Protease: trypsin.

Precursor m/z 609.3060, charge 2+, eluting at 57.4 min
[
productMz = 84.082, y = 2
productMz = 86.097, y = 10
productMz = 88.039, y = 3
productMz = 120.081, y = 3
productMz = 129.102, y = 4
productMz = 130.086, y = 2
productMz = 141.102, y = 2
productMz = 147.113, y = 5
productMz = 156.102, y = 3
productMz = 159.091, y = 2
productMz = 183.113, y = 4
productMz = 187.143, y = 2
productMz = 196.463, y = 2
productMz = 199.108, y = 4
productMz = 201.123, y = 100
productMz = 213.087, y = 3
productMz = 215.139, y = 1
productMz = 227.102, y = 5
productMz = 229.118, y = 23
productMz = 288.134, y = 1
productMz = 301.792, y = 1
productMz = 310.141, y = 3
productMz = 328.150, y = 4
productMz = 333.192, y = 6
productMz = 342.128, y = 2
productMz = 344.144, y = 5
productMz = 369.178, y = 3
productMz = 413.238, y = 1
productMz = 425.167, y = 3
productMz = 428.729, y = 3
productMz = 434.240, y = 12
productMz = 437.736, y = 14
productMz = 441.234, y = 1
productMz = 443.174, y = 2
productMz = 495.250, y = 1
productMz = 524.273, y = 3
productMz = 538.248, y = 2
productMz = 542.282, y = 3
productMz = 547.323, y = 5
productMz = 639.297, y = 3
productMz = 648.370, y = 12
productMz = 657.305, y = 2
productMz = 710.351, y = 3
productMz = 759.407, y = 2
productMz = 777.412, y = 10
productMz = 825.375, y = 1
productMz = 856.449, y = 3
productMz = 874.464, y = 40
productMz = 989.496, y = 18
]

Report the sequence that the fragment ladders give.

With m/z 609.3060 and charge 2+, the precursor has a neutral mass of 1216.597 Da.

y ladder, starting at 19.018 for water plus a proton, read from the C-terminus:
y1 147.113: +128.095 = K
y2 333.192: +186.079 = W
y3 434.240: +101.048 = T
y4 547.323: +113.083 = L/I
y5 648.370: +101.047 = T
y6 777.412: +129.042 = E
y7 874.464: +97.052 = P
y8 989.496: +115.032 = D
End of the y ladder to MH+: 228.11 = a mass that would fit D + L/I, or E + V, or M + P

The b series goes from the N-terminus, and its starting value is a proton (1.007):
b2 229.118: +228.111 = a mass that would fit D + L/I, or E + V, or M + P
b3 344.144: +115.026 = D

Result: <228.111>DPETLTWK, incomplete where a mass is shown. Each L may be isoleucine.

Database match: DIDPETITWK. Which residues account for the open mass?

228.111: DI, 228.111 by calculation
Its calculated mass is 1216.598 Da, and the precursor gives 1216.597.

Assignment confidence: secure
Ions assigned: 84.08 (imm(K-17)); 86.10 (imm(L/I)); 88.04 (a1); 129.10 (y1-18); 130.09 (y1-17); 147.11 (y1); 159.09 (imm(W)); 187.14 (internal TI-28); 199.11 (internal PE-28); 201.12 (a2); 213.09 (internal DP); 215.14 (internal TI); 227.10 (internal PE); 229.12 (b2); 288.13 (internal TW); 310.14 (internal PET-18); 328.15 (internal PET); 333.19 (y2); 342.13 (internal DPE); 344.14 (b3); 428.73 (y7-18^2); 434.24 (y3); 437.74 (y7^2); 441.23 (internal PETI); 443.17 (internal DPET); 495.25 (y8^2); 542.28 (internal PETIT); 547.32 (y4); 648.37 (y5); 759.41 (y6-18); 777.41 (y6); 856.45 (y7-18); 874.46 (y7); 989.50 (y8)